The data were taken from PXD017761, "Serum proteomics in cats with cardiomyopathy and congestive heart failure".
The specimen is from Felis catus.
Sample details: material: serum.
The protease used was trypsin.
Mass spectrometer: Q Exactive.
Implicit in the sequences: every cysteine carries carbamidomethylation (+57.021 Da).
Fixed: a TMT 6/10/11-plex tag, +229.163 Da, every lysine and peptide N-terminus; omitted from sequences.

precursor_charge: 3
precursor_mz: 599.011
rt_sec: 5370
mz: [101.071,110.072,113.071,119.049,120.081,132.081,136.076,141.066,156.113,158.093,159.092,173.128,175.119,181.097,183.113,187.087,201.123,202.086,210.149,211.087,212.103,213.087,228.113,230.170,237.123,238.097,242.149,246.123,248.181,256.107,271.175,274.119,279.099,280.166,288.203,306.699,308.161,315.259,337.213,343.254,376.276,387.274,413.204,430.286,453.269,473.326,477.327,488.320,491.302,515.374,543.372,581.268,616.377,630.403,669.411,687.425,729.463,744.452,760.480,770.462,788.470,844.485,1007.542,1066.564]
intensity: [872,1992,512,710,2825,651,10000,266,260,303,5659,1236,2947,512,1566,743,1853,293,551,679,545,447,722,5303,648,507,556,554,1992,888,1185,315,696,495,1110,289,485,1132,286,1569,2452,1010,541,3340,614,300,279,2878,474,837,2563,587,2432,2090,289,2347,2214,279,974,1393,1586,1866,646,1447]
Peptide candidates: {"LSISGTYDLQTVLR": "99%"}
Mods: only the fixed ones; Formula: C77[13C]4H136N19[15N]O25; Calculated mass: 1794.0090 Da; Intensity explained: 66%; Bonds covered: 13 of 13; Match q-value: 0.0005; Protein: Serpin domain-containing protein (SERPINA4, A0ABI7Y024); Location: 382-395; Organism: Felis catus; Order not shown by the fragments: none
Identified fragments: 101.071 immonium Q; 136.076 immonium Y; 158.093 y1-NH3; 173.128 internal-SI-CO; 175.119 y1; 183.113 internal-SI-H2O; 201.123 internal-SI; 230.170 whole tag; 242.149 internal-LQ; 271.175 y2-NH3; 279.099 internal-YD; 288.203 y2; 315.259 a1; 343.254 b1; 387.274 y3; 430.286 b2; 488.320 y4; 515.374 a3; 543.372 b3; 616.377 y5; 630.403 b4; 669.411 b5-H2O; 687.425 b5; 729.463 y6; 760.480 a6; 770.462 b6-H2O; 788.470 b6; 844.485 y7; 1066.564 b8